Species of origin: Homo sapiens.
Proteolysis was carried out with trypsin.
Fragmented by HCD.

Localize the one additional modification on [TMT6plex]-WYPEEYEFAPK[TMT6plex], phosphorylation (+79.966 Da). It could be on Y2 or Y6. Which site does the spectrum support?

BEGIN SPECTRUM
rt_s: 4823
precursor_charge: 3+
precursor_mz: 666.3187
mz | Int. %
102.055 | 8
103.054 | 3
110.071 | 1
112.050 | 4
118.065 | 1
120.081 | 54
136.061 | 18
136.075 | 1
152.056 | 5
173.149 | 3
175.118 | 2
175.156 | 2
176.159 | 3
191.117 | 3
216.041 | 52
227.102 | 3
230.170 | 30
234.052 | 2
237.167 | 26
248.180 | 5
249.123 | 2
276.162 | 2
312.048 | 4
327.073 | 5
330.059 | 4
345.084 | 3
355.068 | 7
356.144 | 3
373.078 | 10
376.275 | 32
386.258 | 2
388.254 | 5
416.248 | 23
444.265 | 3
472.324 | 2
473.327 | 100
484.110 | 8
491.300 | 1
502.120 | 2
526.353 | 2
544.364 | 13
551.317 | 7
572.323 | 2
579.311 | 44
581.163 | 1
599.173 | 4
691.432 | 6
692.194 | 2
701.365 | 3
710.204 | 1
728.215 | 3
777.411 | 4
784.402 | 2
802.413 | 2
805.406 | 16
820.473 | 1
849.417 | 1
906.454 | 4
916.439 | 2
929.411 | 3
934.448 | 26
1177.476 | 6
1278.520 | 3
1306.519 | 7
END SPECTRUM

Position of the modification: Y6. Written out: [TMT6plex]-WYPEEY[Phospho]EFAPK[TMT6plex]. Looking at b2 at 579.311, b4 at 805.406 and b5 at 934.448, the match is with Y6, not with Y2.

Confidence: 99%
Peak annotations:
- imm. E, 102.055
- imm. F, 120.081
- imm. Y, 136.075
- imm. Y(ph), 216.041
- PE internal, 227.102
- cleaved tag, 230.170
- y2^2, 237.167
- EY[Phospho]-CO internal, 345.084
- EY[Phospho]-H2O internal, 355.068
- PEE internal, 356.144
- EY[Phospho] internal, 373.078
- y1, 376.275
- a1, 388.254
- b1, 416.248
- y2, 473.327
- EEY[Phospho]-H2O internal, 484.110
- EEY[Phospho] internal, 502.120
- y3-H2O, 526.353
- y3, 544.364
- a2, 551.317
- b2, 579.311
- PEEY[Phospho] internal, 599.173
- y4, 691.432
- PEEY[Phospho]E internal, 728.215
- a4, 777.411
- b4, 805.406
- y5, 820.473
- a5, 906.454
- b5-H2O, 916.439
- b5, 934.448
- b6, 1177.476
- a7, 1278.520
- b7, 1306.519